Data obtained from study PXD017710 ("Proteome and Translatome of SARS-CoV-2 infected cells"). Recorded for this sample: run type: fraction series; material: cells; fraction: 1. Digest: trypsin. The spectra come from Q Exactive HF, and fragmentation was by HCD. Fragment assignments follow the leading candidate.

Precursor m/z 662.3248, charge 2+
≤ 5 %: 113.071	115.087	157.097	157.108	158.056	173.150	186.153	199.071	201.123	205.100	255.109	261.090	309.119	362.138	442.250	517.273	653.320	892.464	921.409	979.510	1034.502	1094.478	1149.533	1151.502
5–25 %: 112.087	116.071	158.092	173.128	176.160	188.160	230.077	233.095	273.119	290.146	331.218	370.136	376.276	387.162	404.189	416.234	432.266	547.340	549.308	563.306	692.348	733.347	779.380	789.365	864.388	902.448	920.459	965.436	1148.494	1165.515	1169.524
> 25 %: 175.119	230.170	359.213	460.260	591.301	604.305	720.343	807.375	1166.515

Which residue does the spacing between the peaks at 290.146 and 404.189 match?
Spacing 114.043 -> asparagine (N), residue mass 114.043.

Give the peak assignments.
  175.119 y1 +R
  290.146 y2 +D
  404.189 y3 +N
  517.273 y4 +L
  604.305 y5 +S
  733.347 y6 +Q[Deamidated]
  864.388 y7 +M
  965.436 y8 +T
  359.213 b1 +[TMT6plex]-E
  460.260 b2 +T
  591.301 b3 +M
  720.343 b4 +Q[Deamidated]
  807.375 b5 +S
  920.459 b6 +L
  1034.502 b7 +N
  1149.533 b8 +D
  157.108 y1-H2O
  158.092 y1-NH3
  273.119 y2-NH3
  387.162 y3-NH3
  442.250 b2-H2O
  789.365 b5-H2O
  902.448 b6-H2O
  331.218 a1
  432.266 a2
  563.306 a3
  692.348 a4
  779.380 a5
  892.464 a6
  653.320 parent-H2O++
  173.128 int SL-CO
  201.123 int SL
  205.100 int TM-CO
  230.077 int ND
  233.095 int TM
  261.090 int MQ[Deamidated]
  362.138 int TMQ[Deamidated]
  112.087 imm. R-NH3
  230.170 whole tag

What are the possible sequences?
[TMT6plex]-ETMQ[Deamidated]SLNDR
Reliability: 99%